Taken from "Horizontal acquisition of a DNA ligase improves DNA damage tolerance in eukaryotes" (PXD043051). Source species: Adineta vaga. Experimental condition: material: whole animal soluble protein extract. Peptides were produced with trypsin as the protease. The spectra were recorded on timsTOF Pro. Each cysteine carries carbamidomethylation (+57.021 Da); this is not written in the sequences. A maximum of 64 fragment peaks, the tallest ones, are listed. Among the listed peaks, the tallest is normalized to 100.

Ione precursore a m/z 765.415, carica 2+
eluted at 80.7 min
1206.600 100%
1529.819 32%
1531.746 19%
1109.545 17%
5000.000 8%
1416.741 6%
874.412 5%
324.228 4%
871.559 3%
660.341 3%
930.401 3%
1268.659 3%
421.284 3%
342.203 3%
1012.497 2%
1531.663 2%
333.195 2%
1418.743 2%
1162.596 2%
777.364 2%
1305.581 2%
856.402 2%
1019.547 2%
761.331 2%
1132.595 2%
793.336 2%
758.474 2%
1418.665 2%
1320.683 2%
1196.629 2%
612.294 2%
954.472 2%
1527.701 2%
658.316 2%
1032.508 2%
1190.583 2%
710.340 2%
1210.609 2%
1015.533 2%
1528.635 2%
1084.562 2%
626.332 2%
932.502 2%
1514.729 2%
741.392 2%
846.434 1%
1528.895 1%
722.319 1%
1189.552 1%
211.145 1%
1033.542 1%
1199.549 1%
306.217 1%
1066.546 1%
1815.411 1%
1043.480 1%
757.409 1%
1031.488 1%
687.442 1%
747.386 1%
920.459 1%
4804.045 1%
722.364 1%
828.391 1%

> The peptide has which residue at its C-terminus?
Residue: lysine (K).

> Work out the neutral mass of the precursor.
M = (m/z − 1.00728) × 2 = 1528.815 Da.

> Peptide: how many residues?
The peptide has 13 residues.

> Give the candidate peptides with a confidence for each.
LPLPPGCFTTLWK [very high]

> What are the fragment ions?
211.145  b2+
306.217  b3-H2O+
324.228  b3+
333.195  y2+
421.284  b4+
660.341  y11++
1012.497  y8+
1066.546  b10-H2O+
1084.562  b10+
1109.545  y9+
1189.552  y10-NH3+
1206.600  y10+
1416.741  y12+
1529.819  parent+

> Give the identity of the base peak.
The annotation at m/z 1206.600 is y10+, which stands for the last 10 residues (PPGCFTTLWK), charge 1+.

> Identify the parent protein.
Acyl-CoA synthetase short-chain family member 3, mitochondrial (EDS130_LOCUS24139, A0A814UM71, Adineta ricciae), residues 466 to 478 (shared; other genes: 6).

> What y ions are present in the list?
y2, y8, y9, y10, y11 and y12.